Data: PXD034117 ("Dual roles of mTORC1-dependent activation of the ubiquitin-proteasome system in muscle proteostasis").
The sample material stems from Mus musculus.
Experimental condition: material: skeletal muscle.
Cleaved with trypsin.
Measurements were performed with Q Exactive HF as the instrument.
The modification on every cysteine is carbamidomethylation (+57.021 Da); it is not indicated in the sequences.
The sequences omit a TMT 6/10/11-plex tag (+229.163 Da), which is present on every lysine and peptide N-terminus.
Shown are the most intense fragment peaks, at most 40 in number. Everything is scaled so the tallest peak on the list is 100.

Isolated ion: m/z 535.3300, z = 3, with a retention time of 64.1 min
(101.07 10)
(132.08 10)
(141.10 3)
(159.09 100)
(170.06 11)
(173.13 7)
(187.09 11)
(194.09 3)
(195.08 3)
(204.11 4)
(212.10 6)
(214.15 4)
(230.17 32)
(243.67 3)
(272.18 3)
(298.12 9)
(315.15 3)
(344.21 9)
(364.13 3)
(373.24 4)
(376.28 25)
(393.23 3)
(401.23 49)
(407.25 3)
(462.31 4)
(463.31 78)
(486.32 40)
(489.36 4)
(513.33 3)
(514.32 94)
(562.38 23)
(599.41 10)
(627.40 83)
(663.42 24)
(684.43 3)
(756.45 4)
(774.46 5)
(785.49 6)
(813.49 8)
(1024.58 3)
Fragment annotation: 376.28 (y1 +K); 463.31 (y2 +S); 562.38 (y3 +V); 663.42 (y4 +T); 344.21 (b1 +N); 401.23 (b2 +G); 514.32 (b3 +I); 627.40 (b4 +L); 813.49 (b5 +W); 774.46 (y5-NH3); 1024.58 (b7-H2O); 373.24 (a2); 486.32 (a3); 599.41 (a4); 785.49 (a5); 315.15 (internal WQ); 101.07 (imm. Q); 159.09 (imm. W); 230.17 (whole tag)
Match: NGILWQTVSK (high, 90%)
PTMs: only the fixed ones; Chemical formula: C68[13C]8H124N16[15N]2O19; Precursor mass error: +11.4 ppm; Intensity explained: 85%; Backbone bonds with an ion: 9 of 9; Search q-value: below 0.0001; Protein match: Titin (Ttn, A2ASS6); Protein positions: 23090-23099